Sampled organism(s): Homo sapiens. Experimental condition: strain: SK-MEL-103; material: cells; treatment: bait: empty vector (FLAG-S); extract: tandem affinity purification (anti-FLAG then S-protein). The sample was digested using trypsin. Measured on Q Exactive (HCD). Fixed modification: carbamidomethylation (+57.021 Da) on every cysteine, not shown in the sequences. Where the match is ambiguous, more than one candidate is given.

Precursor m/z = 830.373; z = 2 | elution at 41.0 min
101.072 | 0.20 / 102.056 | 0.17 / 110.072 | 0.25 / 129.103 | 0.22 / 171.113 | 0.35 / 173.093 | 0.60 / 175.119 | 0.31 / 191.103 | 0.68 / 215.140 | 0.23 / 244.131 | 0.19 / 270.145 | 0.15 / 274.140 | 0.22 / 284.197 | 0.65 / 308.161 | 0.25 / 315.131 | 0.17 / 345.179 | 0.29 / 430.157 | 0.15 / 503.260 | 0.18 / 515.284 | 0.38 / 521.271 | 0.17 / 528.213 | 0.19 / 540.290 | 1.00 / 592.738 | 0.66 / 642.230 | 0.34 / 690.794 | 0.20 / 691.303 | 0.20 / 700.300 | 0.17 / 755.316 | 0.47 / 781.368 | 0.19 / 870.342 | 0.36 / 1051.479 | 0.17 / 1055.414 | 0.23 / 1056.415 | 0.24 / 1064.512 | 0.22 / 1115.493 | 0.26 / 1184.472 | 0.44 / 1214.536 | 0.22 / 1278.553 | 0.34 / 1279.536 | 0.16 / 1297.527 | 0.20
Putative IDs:
#1 HM[Oxidation]DGGQIDGQEITATA (probable, 90%)
Mods: oxidation on M2
Elemental formula: C66H106N20O28S
Theoretical neutral mass: 1658.7206 Da
Taxon: Homo sapiens
Peptide ends: one end was not made by the enzyme
Order not shown by the fragments: H1-Q6, G9-Q10, T13-A14, T15-A16
Assignments: imm(Q) (101.07), imm(E) (102.06), imm(H) (110.07), y2-H2O+ (173.09), y2+ (191.10), internal IT (215.14), y3-H2O+ (244.13), internal TAT (274.14), internal GQE (315.13), y4-H2O+ (345.18), internal DGQE (430.16), b10++ (528.21), b11++ (592.74), b6+ (642.23), b13-H2O++ (690.79), b7+ (755.32), b8+ (870.34), b10+ (1055.41), b10+ isotope (1056.42), b11+ (1184.47), b12-H2O+ (1279.54), b12+ (1297.53)